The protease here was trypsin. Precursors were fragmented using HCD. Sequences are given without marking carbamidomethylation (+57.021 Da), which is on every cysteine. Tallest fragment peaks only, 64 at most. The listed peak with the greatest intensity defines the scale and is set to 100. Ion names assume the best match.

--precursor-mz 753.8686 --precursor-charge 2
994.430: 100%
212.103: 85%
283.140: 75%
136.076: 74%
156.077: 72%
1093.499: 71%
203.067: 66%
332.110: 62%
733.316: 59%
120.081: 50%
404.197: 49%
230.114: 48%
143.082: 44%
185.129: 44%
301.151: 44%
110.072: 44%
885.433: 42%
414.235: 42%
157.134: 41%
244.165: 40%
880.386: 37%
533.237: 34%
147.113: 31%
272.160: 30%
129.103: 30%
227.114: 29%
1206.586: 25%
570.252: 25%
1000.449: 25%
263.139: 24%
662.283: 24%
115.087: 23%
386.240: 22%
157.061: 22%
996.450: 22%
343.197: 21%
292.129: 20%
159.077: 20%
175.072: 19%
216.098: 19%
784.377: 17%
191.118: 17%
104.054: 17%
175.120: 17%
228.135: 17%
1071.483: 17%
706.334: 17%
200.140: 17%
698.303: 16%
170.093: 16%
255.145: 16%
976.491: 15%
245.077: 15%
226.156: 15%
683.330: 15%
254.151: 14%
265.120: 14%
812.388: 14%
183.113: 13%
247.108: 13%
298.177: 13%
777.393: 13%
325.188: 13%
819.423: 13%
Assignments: 147.113 (y1) | 244.165 (y2) | 404.197 (y3) | 533.237 (y4) | 662.283 (y5) | 733.316 (y6) | 880.386 (y7) | 994.430 (y8) | 1093.499 (y9) | 1206.586 (y10) | 143.082 (b2) | 230.114 (b3) | 301.151 (b4) | 414.235 (b5) | 129.103 (y1-H2O) | 226.156 (y2-H2O) | 212.103 (b3-H2O) | 283.140 (b4-H2O) | 115.087 (a2) | 386.240 (a5) | 157.134 (internal AL-CO) | 159.077 (internal AS) | 185.129 (internal AL) | 254.151 (internal SAL-H2O) | 272.160 (internal SAL) | 343.197 (internal ASAL) | 120.081 (immonium F)
Proposed sequence: AASALVNFAEECPK
Posterior probability: 99%
Competing matches: none in contention
PTMs: only the fixed ones
Calculated mass: 1505.7184 Da
Explained intensity: 55%
Bond coverage: 12 of 13
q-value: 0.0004
Neutral mass: 1505.723 Da